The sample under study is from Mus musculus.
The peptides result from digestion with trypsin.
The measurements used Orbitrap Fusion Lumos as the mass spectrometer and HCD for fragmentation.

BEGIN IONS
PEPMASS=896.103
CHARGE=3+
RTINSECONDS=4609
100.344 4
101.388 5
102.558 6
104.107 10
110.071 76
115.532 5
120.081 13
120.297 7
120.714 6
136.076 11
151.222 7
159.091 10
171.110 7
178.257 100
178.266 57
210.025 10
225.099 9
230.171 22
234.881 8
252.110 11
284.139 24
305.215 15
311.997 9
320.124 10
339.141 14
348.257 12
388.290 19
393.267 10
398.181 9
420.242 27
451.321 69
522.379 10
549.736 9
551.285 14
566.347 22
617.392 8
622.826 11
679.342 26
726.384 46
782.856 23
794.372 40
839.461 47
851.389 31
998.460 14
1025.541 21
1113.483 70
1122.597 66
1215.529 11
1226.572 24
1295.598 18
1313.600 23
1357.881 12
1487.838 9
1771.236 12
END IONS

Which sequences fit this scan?
1. [TMTpro]-DMQDGFDISHNPWIC[Carbamidomethyl]DK[TMTpro] (very high, 99%)

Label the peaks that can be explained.
110.071 (immonium H), 1113.483 (b7), 451.321 (y1), 1122.597 (y6), 839.461 (y4), 726.384 (y3), 794.372 (b4), 851.389 (b5), 420.242 (b1), 679.342 (b3), 1226.572 (b8), 284.139 (int. PW), 782.856 (b11^2), 1313.600 (b9), 566.347 (y2), 1025.541 (y5), 1295.598 (b9-H2O), 305.215 (intact tag), 998.460 (b6), 339.141 (int. SHN), 551.285 (b2), 120.081 (immonium F), 252.110 (int. HN), 159.091 (immonium W), 320.124 (int. DGF), 225.099 (int. SH), 398.181 (int. NPW)